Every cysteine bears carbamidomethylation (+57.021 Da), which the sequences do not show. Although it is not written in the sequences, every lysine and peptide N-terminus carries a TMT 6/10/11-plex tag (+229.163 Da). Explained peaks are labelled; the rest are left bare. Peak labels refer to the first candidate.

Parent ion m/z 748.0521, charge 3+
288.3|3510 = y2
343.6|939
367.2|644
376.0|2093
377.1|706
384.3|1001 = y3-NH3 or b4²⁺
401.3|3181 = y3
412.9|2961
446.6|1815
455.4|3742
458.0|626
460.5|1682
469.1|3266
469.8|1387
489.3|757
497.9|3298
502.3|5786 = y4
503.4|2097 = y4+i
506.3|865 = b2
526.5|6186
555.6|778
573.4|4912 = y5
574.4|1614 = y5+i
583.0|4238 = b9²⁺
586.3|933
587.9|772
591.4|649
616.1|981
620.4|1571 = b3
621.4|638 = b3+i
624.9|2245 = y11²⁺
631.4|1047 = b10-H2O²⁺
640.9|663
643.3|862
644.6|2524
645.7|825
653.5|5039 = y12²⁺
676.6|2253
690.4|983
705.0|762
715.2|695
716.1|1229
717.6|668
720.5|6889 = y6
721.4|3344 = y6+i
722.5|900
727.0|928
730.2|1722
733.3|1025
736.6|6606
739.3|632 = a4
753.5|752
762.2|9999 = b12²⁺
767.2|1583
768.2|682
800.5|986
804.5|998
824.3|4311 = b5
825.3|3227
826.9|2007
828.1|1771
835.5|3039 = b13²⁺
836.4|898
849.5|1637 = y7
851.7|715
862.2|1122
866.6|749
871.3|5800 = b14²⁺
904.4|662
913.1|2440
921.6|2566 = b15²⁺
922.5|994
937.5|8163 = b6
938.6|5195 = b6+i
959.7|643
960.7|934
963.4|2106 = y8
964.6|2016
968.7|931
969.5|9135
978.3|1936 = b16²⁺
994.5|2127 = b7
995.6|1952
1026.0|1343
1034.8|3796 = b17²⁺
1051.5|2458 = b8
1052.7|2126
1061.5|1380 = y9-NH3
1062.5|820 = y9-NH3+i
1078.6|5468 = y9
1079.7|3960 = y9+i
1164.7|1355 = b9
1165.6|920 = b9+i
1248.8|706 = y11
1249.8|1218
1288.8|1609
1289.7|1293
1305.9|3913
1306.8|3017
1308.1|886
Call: FENM(ox)GIGGLDNEFATILR
How sure: 99%
Mods: oxidation on M4 | Calculated mass: 2241.1303 Da | Precursor mass error: +1.9 ppm | Explained intensity: 52% | Backbone bonds with an ion: 15 of 17 | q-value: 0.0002 | Protein match: Vesicle-fusing ATPase (PAPYR_9960, A0ABQ8UCR1) | Position in protein: 660-677 | Residues whose order the peaks leave open: F1-E2, M4-G5

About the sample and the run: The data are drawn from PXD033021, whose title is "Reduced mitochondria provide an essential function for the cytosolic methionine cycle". Derived from Paratrimastix pyriformis. The sample: material: cells; tmt channels: differential centrifugation subcellular fractions (LOPIT). The proteins underwent trypsin digestion. Mass spectrometer: Orbitrap Fusion. Fragmentation method: CID. Fragment tolerance: 0.5 m/z.